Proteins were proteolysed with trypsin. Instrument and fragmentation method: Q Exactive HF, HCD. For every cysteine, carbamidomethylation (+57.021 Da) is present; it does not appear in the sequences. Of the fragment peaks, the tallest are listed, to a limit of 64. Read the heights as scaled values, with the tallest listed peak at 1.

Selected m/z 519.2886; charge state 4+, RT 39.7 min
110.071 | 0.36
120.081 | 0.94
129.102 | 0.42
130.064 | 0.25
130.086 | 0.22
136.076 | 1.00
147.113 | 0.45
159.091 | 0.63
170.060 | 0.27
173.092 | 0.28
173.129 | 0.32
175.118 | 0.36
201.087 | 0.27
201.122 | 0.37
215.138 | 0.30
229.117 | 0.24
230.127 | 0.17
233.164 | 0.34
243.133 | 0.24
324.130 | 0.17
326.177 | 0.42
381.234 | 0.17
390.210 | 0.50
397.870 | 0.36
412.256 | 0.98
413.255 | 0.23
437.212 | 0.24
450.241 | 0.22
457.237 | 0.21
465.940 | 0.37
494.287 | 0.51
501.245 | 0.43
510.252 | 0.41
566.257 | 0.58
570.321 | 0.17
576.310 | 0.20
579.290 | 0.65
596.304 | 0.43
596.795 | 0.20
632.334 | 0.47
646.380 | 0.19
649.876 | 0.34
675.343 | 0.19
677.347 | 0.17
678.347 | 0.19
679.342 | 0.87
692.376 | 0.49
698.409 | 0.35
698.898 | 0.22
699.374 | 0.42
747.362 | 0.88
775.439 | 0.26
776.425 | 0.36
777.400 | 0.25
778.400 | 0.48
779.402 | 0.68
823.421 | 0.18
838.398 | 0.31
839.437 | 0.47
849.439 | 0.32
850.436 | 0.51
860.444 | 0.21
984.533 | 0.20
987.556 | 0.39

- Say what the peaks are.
  147.113: y1 +K, 412.256: y4 +PPA, 381.234: y7++ +HLV, 987.556: y9 +PE, 494.287: y9++, 649.876: y12++ +PTL, 698.409: y13++ +P, 465.940: y13+++, 243.133: b2 +LE, 437.212: b4 +GH, 566.257: b5 +E, 679.342: b6 +L, 129.102: y1-H2O, 130.086: y1-NH3, 201.122: y2-NH3, 215.138: a2, 324.130: int. EGH, 576.310: int. PEHLV, 675.343: int. PTLPEH, 110.071: Imm-H

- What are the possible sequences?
  LEGHELPPTLPEHLVPPAK
Match probability: 99%
Next best: -
Another precursor seems to contribute: QVQTLEIDLESQR (3+), giving 175.118: y1, 390.210: y3, 457.237: b4, 570.321: b5, 632.334: y5, 747.362: y6, 860.444: y7